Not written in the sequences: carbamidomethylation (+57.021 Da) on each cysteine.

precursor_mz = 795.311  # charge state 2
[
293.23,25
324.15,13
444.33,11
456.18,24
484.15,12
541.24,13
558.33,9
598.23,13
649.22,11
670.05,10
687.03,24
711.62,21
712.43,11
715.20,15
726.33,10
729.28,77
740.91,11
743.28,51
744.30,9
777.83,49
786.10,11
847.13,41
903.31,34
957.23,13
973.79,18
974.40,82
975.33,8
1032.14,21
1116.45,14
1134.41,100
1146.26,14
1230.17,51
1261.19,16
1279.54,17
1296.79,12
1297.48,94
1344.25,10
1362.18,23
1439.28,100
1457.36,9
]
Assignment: KVTDNGQCACYCN (confidence 0.99)
Modified residues: only the fixed ones; Chemical formula: C61H96N20O24S3; Matched intensity: 70%; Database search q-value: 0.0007; Precursor neutral mass: 1588.607 Da
Labelled peaks:
ion	m/z
y2+	293.23
b4+	444.33
y3+	456.18
b5-NH3+	541.24
b5+	558.33
b6-NH3+ or y4-H2O+	598.23
b11++	649.22
y5-NH3+	670.05
y5+	687.03
b7-NH3+	726.33
b12++	729.28
b7+	743.28
b7+ M+1	744.30
parent-H2O++	786.10
y6+	847.13
b8+	903.31
b9-NH3+ or y7-H2O+	957.23
b9+	974.40
y8+	1032.14
b10-H2O+	1116.45
b10+	1134.41
y9+	1146.26
y10+	1261.19
b11-H2O+	1279.54
b11+	1297.48
y11+	1362.18
b12+	1457.36

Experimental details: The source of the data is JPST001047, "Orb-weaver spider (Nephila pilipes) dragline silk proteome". The sample is from Nephila pilipes. Sample details: material: dragline silk. Digestion: trypsin. Run on LTQ Orbitrap. Low-resolution MS/MS; allow 0.5 m/z on fragment masses.